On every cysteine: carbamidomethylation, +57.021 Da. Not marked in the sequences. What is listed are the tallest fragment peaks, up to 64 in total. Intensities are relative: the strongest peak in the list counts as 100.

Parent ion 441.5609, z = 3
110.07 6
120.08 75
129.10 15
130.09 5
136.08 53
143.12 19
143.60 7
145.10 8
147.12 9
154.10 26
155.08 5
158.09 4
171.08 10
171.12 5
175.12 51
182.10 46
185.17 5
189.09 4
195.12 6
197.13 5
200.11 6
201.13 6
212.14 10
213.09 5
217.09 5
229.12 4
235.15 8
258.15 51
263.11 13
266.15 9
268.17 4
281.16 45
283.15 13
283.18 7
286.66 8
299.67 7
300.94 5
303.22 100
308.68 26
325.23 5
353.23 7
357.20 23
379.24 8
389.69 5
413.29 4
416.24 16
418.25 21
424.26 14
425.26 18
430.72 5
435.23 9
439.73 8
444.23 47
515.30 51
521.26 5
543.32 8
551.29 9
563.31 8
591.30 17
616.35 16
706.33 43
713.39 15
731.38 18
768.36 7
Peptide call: (-17.03)-QAVYFDTPDKR
P(correct): 0.90
Other candidates: nothing close
Theoretical neutral mass: 1321.6303 Da; Error: +23.1 ppm; Cleavages seen: 8 of 10; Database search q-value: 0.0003; Neutral mass: 1321.661 Da; Order taken from the database: Q1-V3
Identified fragments: 120.08 immonium F; 136.08 immonium Y; 143.12 int(AV-CO); 143.60 y(2)-NH3(2+); 155.08 a(2); 158.09 y(1)-NH3; 171.12 int(AV); 175.12 y(1); 189.09 int(DT-CO); 213.09 int(PD); 217.09 int(DT); 258.15 y(4)(2+); 263.11 int(FD); 299.67 y(5)-H2O(2+); 303.22 y(2); 308.68 y(5)(2+); 418.25 y(3); 430.72 y(7)-H2O(2+); 439.73 y(7)(2+); 515.30 y(4); 521.26 y(8)(2+); 616.35 y(5); 731.38 y(6)

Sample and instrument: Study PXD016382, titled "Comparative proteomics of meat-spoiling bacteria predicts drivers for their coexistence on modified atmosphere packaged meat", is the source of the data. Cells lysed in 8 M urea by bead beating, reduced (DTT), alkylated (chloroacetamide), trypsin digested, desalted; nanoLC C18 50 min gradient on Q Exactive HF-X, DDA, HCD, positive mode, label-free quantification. Experimental condition: material: bacterial cells; medium: meat simulation medium; time: exponential growth phase. Protease used: trypsin. Mass spectrometer Q Exactive HF-X, fragmentation HCD.